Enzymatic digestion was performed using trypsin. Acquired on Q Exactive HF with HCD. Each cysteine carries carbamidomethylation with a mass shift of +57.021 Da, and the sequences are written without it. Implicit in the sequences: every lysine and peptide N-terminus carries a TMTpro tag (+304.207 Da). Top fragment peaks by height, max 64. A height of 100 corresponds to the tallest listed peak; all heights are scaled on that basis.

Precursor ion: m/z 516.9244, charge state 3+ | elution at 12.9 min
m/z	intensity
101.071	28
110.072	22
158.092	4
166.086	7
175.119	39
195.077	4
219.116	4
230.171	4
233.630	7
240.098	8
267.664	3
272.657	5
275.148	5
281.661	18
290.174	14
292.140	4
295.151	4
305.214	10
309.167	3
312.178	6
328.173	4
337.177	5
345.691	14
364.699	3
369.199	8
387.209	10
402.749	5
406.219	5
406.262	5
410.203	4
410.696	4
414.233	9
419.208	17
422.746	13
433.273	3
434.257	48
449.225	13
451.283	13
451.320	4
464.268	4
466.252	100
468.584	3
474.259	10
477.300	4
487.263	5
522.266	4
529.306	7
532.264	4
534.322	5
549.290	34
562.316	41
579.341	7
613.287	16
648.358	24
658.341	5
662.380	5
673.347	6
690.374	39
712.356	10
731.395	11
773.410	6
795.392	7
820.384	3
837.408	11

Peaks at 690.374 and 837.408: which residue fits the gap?
The two peaks differ by 147.034; this matches methionine (M) with oxidation, residue mass 147.035.

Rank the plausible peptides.
EQQM(ox)VM(ox)PGHR
Estimated probability: 99%

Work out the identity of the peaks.
ion	m/z
y1	175.119
y2	312.178
y3	369.199
y4	466.252
y4++	233.630
y5	613.287
y6	712.356
b1	434.257
b2	562.316
b3	690.374
b4	837.408
y1-NH3	158.092
y2-NH3	295.151
y4-NH3	449.225
y5-CH4SO	549.290
y6-CH4SO	648.358
y7-CH4SO	795.392
b3-NH3	673.347
b4-CH4SO	773.410
b4-NH3	820.384
a1	406.262
a2	534.322
a3	662.380
int. PGH	292.140
immonium Q	101.071
immonium H	110.072
intact tag	305.214